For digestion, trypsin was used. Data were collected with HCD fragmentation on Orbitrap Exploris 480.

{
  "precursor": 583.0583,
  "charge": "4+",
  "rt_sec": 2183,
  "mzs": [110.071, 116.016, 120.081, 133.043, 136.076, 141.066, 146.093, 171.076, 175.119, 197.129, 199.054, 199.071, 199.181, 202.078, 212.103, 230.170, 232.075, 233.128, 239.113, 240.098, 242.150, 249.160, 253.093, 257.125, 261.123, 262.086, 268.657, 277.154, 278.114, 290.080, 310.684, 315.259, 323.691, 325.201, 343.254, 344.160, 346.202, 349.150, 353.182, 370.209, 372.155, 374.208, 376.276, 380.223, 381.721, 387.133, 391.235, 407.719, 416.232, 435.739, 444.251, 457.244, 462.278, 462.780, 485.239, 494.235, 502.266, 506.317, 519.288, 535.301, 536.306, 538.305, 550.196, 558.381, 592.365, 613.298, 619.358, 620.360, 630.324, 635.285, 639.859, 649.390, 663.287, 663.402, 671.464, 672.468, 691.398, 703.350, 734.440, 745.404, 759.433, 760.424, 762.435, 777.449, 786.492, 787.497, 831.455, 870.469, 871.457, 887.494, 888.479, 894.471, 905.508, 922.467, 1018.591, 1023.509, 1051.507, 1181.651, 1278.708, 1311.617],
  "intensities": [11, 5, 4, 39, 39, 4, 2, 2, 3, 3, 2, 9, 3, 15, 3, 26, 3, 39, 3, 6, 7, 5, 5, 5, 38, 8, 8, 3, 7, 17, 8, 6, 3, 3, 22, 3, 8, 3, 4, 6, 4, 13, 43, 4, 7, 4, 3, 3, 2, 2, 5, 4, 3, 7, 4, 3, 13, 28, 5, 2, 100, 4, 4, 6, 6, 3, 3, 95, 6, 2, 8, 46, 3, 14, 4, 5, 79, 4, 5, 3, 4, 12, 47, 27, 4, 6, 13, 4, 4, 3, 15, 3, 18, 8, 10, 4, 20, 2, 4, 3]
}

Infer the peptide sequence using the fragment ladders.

The uncharged mass of the precursor at m/z 583.0583 (4+) is 2328.204 Da.

y ions, from the C-terminus, starting at water plus a proton (19.018):
y1 376.276: +357.258 = K(+229.16)
y2 536.306: +160.030 = C(+57.02)
y3 649.390: +113.084 = L/I
y4 777.449: +128.059 = Q
y5 905.508: +128.059 = Q
y6 1018.591: +113.083 = L/I
y7 1181.651: +163.060 = Y
y8 1278.708: +97.057 = P
MH+ - last y ion: 1050.50 = unidentified residues

Beginning at a proton (1.007), read the b ions from the N-terminus:
b1 343.254: +342.247 = L/I with the terminal +229.16
b2 506.317: +163.063 = Y
b3 620.360: +114.043 = N
b4 691.398: +71.038 = A
b5 762.435: +71.037 = A
b6 922.467: +160.032 = C(+57.02)
b7 1051.507: +129.040 = E
b9 1311.617: +260.110 = a gap that may be L/I + M(+15.99), or P + Y (this step gives no order)

The match is the peptide [TMT6plex]-IYNAAC[Carbamidomethyl]EPYLQQLC[Carbamidomethyl]K[TMT6plex]. Its calculated mass is 2328.201 Da. The mass differences alone cannot distinguish L from I.

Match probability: 0.99
Peaks accounted for:
immonium C(cam) 133.043
immonium Y 136.076
intact tag 230.170
internal AC[Carbamidomethyl] 232.075
internal PY-CO 233.128
internal LQ 242.150
internal YL-CO 249.160
internal QQ 257.125
internal PY 261.123
internal C[Carbamidomethyl]E-CO 262.086
y2(2+) 268.657
internal YL 277.154
internal YN 278.114
internal C[Carbamidomethyl]E 290.080
a1 315.259
y3(2+) 325.201
b1 343.254
internal YNA 349.150
internal LQQ 370.209
internal PYL 374.208
y1 376.276
internal C[Carbamidomethyl]EP 387.133
internal PYLQ 502.266
b2 506.317
y2 536.306
internal C[Carbamidomethyl]EPY 550.196
a3 592.365
b3 620.360
internal PYLQQ 630.324
y8(2+) 639.859
y3 649.390
a4 663.402
b4 691.398
a5 734.440
b5-NH3 745.404
y4-H2O 759.433
y4-NH3 760.424
b5 762.435
y4 777.449
y5-NH3 888.479
a6 894.471
y5 905.508
b6 922.467
y6 1018.591
a7 1023.509
b7 1051.507
y7 1181.651
y8 1278.708
b9 1311.617